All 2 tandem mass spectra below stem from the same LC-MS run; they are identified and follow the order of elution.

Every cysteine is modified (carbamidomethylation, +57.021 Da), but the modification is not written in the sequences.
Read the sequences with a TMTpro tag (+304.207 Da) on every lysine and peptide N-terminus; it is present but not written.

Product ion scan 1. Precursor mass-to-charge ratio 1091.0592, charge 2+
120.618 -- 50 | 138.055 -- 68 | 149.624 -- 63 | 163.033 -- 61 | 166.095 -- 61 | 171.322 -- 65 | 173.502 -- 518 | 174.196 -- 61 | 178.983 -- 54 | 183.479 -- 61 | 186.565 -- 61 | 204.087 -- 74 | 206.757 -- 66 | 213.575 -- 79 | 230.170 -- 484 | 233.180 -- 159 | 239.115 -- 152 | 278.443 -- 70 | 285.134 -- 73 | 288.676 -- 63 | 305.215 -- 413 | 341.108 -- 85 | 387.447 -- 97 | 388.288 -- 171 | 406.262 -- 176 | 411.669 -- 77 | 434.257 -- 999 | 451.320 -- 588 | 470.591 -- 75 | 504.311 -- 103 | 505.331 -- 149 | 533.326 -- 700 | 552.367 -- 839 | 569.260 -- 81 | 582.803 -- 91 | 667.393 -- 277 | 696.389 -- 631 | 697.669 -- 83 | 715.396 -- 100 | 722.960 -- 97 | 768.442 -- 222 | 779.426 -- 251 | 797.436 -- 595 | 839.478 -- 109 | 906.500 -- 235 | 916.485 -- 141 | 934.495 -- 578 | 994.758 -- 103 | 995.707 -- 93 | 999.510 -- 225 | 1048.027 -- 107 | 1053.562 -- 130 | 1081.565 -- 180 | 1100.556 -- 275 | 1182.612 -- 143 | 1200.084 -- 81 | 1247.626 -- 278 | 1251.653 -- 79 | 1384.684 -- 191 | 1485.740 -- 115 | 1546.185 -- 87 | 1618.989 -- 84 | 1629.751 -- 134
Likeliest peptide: EVYTHFTCATDTK
Estimated confidence: 0.99
Cleavages seen: 12 of 12 | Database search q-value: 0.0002 | From protein: Guanine nucleotide-binding protein G(i) subunit alpha-3 (Gnai3, P08753) | Protein positions: 318-330 | Species: Rattus norvegicus | Measured neutral mass: 2180.104 Da
Annotation:
y1+ 451.320
y2+ 552.367
y3+ 667.393
y4+ 768.442
y5+ 839.478
y6+ 999.510
y7+ 1100.556
y8+ 1247.626
y9+ 1384.684
y10+ 1485.740
b1+ 434.257
b2+ 533.326
b3+ 696.389
b4+ 797.436
b5+ 934.495
b6+ 1081.565
b7+ 1182.612
b11+ 1629.751
b4-H2O+ 779.426
b5-H2O+ 916.485
b7-H2O++ 582.803
a1+ 406.262
a2+ 505.331
a5+ 906.500
a6+ 1053.562
internal-TH 239.115
internal-HF 285.134
cleaved tag 305.215

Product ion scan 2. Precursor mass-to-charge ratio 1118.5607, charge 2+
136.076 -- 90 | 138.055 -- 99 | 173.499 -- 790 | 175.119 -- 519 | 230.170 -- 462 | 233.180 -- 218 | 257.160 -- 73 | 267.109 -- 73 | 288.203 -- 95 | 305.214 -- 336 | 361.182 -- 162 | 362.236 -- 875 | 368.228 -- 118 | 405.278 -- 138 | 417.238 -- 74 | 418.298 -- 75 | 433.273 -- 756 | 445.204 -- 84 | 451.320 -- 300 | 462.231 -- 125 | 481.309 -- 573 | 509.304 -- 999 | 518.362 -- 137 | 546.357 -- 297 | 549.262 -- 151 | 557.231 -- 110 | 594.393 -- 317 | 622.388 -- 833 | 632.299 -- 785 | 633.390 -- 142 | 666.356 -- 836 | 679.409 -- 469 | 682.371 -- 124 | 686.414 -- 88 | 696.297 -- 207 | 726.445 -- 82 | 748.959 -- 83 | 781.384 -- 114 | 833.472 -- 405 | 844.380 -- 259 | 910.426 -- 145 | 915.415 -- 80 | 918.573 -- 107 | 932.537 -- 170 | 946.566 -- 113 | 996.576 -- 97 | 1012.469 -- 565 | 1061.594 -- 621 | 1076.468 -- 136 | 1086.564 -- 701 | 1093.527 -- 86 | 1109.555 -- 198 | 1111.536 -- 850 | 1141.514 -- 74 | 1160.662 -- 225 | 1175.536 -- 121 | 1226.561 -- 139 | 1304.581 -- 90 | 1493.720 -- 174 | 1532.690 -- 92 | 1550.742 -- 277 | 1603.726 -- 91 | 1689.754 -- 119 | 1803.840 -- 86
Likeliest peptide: GFIGPGIDVPAPDM(+15.99)STGER
Estimated confidence: 0.99
Cleavages seen: 12 of 18 | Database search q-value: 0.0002 | From protein: Glutamate dehydrogenase 1, mitochondrial (Glud1, P10860) | Protein positions: 213-231 | Species: Rattus norvegicus | Measured neutral mass: 2235.107 Da
Annotation:
y1+ 175.119
y3+ 361.182
y4+ 462.231
y5+ 549.262
y6+ 696.297
y10+ 1076.468
y11+ 1175.536
b1+ 362.236
b2+ 509.304
b3+ 622.388
b4+ 679.409
b7+ 946.566
b8+ 1061.594
b9+ 1160.662
y4-NH3+ 445.204
y6-CH4SO+ 632.299
y8-CH4SO+ 844.380
y9-CH4SO+ 915.415
y10-CH4SO+ 1012.469
y11-CH4SO+ 1111.536
y12-CH4SO+ 1226.561
y15-CH4SO+ 1493.720
y16-CH4SO+ 1550.742
a2+ 481.309
a3+ 594.393
a7+ 918.573
precursor-CH4SO++ 1086.564
precursor-H2O++ 1109.555
cleaved tag 305.214
Probably mixed in: GAISAEVYTEEDAASYVR [z=2] - b2+ 433.273, b3+ 546.357, b4+ 633.390, y6+ 666.356, y7+ 781.384, b6+ 833.472, y8+ 910.426, b7+ 932.537, y15+ 1689.754

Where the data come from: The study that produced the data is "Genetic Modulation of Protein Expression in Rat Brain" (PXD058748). Organism of origin: Rattus norvegicus. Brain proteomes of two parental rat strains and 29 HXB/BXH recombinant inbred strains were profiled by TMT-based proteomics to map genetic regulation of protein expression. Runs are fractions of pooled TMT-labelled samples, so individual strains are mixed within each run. Conditions of this sample: material: whole brain. Proteolysis was carried out with trypsin. Mass spectrometer: Orbitrap Fusion. Fragmentation method: HCD.